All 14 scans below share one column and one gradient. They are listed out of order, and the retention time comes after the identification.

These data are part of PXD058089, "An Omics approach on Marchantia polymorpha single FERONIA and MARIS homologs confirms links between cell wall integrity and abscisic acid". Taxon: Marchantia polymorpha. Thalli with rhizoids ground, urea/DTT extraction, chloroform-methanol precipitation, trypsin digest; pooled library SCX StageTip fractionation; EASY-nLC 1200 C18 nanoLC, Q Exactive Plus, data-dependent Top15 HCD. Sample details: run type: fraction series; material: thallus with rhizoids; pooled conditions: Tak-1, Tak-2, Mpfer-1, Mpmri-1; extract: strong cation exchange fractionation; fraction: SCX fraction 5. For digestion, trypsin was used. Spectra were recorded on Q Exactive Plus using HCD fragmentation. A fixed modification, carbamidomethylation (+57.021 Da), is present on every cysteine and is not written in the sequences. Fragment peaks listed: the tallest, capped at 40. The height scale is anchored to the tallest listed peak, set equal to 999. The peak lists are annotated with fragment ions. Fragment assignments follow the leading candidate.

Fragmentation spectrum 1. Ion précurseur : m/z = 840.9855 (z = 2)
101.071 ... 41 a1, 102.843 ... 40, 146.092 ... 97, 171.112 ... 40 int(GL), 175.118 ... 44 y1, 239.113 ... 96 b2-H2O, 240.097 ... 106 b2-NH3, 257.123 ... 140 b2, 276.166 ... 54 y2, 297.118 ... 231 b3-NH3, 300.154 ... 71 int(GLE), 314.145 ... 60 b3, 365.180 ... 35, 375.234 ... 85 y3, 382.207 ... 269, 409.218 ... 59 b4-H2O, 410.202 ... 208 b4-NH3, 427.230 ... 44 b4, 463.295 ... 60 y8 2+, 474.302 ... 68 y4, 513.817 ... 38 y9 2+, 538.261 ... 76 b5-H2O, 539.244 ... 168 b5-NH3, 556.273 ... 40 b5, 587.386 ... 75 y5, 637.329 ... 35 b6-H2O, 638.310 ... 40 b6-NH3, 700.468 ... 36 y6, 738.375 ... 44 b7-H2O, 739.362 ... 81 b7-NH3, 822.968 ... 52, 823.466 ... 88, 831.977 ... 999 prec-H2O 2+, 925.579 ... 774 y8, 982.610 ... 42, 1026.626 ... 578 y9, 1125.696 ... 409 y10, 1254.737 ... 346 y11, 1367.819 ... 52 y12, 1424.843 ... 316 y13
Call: QQGLEVTPQILVVTR
Reliability: secure
Eluted at 83.3 min

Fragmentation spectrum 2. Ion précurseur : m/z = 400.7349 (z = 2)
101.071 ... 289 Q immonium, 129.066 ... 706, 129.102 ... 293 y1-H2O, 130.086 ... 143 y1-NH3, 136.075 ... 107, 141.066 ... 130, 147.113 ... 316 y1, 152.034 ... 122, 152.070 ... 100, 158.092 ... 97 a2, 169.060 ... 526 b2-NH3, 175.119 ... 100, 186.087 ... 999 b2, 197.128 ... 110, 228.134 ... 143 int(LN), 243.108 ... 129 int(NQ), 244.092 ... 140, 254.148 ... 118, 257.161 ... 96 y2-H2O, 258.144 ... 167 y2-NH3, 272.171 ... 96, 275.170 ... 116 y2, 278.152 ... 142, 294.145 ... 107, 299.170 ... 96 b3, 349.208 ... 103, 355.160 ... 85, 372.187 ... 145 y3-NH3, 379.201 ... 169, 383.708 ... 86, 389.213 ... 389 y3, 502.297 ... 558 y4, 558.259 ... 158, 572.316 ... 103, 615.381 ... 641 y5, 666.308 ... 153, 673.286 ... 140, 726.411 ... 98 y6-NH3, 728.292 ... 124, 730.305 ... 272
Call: GQILNQK
Reliability: secure
Probably mixed in: AGDYTM[Oxidation]K, charge 2, m/z 401.18; its peaks: b2 129.07, b3 244.09, y2 294.15, y4 558.26, y5 673.29, y6 730.31
Eluted at 14.2 min

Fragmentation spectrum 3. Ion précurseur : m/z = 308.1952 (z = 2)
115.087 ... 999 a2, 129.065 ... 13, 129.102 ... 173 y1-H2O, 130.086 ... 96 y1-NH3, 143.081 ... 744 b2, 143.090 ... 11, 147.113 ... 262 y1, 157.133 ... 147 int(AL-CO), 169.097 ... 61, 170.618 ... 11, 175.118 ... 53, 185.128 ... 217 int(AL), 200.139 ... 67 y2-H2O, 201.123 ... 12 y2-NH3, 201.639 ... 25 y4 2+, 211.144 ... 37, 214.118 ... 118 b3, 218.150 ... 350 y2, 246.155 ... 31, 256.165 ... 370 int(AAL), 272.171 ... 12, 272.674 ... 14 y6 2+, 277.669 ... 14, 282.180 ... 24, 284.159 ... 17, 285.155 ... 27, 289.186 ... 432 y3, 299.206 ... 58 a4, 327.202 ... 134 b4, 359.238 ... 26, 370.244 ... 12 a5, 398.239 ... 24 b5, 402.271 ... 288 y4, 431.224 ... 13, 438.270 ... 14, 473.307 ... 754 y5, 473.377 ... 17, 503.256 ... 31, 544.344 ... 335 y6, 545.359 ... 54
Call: AAALAAK
Reliability: secure
Eluted at 5.3 min

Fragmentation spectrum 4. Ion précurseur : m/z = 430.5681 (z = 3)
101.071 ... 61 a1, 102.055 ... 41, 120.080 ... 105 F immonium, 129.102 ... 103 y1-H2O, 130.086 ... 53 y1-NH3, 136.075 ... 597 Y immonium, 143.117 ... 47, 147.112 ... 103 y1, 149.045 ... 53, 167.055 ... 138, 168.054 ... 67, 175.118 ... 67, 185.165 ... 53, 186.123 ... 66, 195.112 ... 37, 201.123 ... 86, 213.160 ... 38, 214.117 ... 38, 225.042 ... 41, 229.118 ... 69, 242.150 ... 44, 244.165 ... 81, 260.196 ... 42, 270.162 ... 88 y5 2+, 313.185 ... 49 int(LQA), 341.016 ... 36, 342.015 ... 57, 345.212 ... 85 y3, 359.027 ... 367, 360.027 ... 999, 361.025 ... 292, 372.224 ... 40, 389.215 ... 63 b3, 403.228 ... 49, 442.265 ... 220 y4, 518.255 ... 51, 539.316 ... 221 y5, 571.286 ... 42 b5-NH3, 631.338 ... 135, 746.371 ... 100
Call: QFLQAYPPPTK
Reliability: secure
Eluted at 60.4 min

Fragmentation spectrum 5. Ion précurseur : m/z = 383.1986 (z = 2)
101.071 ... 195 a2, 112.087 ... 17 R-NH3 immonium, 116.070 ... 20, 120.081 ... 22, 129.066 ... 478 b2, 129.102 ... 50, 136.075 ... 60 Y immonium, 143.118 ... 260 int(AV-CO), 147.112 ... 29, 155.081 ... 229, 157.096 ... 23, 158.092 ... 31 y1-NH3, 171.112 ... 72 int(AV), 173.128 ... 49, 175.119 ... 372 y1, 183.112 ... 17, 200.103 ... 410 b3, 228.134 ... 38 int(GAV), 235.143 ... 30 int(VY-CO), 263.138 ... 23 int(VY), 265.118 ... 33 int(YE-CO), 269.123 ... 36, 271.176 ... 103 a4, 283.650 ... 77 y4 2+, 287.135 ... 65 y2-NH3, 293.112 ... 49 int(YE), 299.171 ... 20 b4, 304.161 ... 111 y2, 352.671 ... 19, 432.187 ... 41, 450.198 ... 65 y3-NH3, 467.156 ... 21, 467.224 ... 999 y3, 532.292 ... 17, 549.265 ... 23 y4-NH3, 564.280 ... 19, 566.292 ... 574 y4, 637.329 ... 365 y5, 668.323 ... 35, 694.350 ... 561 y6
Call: AGAVYER
Reliability: secure
Eluted at 13.9 min

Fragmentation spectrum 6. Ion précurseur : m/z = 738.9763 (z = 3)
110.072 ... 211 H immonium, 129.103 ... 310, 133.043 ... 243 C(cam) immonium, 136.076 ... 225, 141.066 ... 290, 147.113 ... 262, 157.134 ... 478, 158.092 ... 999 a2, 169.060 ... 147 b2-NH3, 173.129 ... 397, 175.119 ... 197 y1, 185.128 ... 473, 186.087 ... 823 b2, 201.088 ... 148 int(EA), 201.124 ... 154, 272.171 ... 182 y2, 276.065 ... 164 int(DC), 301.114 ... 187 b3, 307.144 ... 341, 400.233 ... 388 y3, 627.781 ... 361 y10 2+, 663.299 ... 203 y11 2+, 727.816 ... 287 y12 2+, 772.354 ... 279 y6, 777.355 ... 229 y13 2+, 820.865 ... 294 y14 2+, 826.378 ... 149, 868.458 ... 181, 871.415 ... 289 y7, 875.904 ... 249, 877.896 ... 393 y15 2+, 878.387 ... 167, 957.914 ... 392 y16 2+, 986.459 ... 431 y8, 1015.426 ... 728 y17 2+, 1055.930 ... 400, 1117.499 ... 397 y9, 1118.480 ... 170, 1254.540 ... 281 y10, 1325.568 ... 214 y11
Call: NADCNSVEAHMDVQEDQPR
Reliability: secure
Eluted at 47.7 min

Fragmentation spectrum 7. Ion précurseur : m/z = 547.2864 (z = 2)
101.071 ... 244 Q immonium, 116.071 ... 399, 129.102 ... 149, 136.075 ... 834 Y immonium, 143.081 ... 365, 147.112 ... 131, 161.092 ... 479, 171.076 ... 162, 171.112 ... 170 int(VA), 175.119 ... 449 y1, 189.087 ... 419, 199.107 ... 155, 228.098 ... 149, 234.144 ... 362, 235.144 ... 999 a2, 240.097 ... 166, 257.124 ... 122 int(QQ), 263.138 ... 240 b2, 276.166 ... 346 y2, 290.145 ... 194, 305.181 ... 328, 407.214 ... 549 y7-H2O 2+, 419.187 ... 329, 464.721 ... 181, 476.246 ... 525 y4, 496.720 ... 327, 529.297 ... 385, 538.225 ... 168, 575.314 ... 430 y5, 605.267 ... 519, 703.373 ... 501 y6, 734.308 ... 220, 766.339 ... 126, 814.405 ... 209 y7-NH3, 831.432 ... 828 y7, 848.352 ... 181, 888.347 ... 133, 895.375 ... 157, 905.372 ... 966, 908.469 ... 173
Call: YVQQVAETR
Reliability: secure
Eluted at 25.4 min

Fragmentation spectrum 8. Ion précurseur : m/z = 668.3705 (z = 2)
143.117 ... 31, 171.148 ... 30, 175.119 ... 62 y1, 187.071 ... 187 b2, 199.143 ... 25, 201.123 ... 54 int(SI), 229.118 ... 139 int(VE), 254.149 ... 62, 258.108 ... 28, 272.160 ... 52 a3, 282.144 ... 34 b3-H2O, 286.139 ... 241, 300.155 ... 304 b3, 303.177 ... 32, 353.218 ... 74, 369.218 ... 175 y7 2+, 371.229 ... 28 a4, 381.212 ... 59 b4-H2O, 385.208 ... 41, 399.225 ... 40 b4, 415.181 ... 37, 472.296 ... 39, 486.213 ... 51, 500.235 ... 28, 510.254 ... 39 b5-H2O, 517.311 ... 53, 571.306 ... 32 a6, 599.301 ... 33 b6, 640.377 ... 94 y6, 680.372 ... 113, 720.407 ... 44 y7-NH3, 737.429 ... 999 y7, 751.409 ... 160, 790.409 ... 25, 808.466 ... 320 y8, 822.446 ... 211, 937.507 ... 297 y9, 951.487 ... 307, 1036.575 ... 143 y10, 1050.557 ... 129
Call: EGIVEAPPAPSIR
Reliability: secure
Eluted at 66.2 min

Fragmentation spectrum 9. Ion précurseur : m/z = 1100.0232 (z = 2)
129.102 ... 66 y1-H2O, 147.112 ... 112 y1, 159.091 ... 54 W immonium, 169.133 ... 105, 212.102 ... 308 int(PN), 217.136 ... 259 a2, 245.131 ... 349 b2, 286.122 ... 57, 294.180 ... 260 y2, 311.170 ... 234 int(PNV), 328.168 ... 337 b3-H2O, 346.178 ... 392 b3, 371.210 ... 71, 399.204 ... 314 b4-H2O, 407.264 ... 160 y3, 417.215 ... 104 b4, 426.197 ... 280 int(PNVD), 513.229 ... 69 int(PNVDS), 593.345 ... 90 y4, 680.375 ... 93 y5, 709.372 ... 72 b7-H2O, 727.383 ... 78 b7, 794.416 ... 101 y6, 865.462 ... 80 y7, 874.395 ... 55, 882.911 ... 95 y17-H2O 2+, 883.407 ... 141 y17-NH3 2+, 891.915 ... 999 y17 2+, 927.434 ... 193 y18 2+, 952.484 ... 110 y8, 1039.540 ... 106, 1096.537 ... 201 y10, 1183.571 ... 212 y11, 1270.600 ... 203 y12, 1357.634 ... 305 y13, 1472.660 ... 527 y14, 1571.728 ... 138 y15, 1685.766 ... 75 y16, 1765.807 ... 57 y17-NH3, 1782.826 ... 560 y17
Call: LMTAPNVDSSSGSSANSWLFK
Reliability: secure
Eluted at 83.5 min

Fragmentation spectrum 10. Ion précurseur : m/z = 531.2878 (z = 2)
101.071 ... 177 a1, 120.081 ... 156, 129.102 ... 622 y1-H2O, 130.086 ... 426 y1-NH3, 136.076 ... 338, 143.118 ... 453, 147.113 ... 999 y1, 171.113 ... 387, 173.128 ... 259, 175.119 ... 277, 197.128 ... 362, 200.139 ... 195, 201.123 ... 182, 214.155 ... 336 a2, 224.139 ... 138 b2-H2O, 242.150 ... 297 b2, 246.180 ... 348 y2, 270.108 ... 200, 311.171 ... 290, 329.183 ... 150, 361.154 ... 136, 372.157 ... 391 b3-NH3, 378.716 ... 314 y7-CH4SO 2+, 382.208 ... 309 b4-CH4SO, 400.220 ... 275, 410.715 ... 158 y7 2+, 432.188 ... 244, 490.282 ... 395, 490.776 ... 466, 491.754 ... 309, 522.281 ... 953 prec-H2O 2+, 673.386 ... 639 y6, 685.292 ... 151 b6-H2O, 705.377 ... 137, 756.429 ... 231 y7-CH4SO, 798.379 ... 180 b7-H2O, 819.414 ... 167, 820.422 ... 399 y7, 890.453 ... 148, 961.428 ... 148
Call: QLM[Oxidation]GEQLVK
Reliability: secure
Eluted at 38.9 min

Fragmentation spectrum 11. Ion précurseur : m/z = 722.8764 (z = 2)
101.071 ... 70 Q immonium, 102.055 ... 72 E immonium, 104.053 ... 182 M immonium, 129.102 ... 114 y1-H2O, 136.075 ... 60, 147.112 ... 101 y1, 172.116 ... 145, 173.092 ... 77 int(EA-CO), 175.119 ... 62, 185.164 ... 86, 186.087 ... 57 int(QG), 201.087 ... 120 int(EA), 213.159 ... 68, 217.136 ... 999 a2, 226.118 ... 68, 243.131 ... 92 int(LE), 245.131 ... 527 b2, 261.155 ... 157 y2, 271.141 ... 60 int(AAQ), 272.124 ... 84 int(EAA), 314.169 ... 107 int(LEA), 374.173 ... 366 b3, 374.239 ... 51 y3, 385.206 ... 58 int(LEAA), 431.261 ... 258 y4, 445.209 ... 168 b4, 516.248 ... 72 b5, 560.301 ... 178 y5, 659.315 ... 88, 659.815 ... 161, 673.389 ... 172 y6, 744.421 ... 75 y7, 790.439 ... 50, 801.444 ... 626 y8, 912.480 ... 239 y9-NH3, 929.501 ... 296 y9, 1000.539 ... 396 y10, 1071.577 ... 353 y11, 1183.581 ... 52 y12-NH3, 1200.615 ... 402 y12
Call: MLEAAQGALEGLNK
Reliability: secure
Eluted at 75.2 min

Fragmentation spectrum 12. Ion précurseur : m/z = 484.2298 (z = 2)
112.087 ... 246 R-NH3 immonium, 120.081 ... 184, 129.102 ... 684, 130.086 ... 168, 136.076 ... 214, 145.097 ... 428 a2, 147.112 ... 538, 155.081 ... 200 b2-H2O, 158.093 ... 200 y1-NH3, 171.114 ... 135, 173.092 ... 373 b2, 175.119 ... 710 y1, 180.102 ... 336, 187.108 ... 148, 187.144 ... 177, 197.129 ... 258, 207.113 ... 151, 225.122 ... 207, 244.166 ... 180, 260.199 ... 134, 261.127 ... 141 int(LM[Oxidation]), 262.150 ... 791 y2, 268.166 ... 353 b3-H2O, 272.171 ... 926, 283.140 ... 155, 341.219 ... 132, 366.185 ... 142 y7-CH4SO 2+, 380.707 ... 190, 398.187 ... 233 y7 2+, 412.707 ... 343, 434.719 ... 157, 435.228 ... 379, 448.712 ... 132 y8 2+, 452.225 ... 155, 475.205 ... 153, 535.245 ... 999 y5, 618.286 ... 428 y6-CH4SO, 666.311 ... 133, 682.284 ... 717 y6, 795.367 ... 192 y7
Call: ATLM[Oxidation]GTDSR
Reliability: secure
Eluted at 13.1 min

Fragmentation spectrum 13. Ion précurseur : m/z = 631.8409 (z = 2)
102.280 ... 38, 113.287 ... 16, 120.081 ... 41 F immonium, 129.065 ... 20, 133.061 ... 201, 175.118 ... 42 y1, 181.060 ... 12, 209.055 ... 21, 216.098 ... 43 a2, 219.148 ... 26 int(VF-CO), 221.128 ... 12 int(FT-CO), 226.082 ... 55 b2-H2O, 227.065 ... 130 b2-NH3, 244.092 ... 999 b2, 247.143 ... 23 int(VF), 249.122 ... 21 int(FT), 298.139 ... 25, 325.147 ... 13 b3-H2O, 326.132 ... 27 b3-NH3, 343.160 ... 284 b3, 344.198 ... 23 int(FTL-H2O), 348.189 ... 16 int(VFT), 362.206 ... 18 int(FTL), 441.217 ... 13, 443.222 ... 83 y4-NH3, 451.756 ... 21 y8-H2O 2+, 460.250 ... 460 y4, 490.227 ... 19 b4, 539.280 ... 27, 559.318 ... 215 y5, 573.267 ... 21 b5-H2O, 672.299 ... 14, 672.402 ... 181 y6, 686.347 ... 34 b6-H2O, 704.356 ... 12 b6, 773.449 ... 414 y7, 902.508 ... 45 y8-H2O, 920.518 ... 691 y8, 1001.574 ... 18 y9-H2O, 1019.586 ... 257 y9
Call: DQVFTLVPSTR
Reliability: secure
Eluted at 77.3 min

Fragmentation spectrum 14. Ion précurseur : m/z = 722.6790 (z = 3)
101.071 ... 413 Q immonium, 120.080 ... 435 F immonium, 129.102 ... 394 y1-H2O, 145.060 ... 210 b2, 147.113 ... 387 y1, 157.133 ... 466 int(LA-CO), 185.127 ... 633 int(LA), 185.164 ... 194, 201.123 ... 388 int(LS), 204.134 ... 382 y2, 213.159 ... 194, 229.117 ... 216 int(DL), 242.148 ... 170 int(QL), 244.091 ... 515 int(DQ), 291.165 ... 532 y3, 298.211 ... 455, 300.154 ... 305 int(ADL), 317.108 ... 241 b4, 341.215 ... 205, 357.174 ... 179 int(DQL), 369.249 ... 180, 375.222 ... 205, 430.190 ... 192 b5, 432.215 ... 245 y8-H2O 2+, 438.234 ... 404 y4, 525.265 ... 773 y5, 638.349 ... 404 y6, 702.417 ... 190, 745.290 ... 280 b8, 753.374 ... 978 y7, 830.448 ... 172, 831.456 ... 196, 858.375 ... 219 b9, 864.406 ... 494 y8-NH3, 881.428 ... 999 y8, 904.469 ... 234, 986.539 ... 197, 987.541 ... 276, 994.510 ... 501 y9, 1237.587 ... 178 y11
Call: GSGDLEADLADQLQDLSFSGK
Reliability: secure
Eluted at 94.7 min